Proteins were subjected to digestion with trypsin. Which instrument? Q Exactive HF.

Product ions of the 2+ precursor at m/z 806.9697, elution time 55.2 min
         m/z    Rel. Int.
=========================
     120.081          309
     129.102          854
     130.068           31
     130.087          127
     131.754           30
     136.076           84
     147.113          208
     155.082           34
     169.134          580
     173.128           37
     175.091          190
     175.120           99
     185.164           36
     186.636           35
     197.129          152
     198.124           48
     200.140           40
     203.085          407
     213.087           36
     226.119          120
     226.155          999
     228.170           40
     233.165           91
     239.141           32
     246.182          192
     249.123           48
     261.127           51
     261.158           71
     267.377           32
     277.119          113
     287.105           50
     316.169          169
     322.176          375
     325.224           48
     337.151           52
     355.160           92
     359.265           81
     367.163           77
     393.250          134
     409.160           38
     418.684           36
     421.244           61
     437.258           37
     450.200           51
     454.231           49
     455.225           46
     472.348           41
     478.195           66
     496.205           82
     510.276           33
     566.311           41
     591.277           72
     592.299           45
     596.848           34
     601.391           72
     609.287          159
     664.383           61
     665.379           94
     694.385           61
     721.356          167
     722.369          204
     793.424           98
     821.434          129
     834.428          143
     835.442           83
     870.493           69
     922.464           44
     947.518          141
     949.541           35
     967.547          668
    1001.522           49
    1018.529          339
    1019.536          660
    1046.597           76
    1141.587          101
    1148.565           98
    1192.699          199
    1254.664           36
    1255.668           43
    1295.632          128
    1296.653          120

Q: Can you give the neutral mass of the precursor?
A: The expression (m/z − 1.00728) × 2 evaluates to 1611.925 Da.

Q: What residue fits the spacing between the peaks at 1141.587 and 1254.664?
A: gap=113.077; residue=leucine or isoleucine (L/I); residue mass=113.084

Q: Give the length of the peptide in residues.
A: Residue count: 15.

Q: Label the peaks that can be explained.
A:
- y1, 147.113
- y2, 246.182
- y3, 359.265
- y4, 472.348
- y5, 601.391
- y8, 870.493
- y9, 967.547
- y11, 1192.699
- y11^2, 596.848
- b3, 322.176
- b4, 421.244
- b11, 1141.587
- b12, 1254.664
- y1-18, 129.102
- y1-17, 130.087
- y2-18, 228.170
- y9-18, 949.541
- a2, 197.129
- a4, 393.250
- int VPK, 325.224
- int PGPD, 367.163
- int PGPDE, 496.205
- int PGPDEI, 609.287
- b12+i, 1255.668

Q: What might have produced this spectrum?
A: (pyro)-QIPVPKPGPDEILVK
Reliability: 99%

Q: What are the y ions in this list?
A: y1, y2, y3, y4, y5, y8, y9 and y11.

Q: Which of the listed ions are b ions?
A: b3, b4, b11 and b12.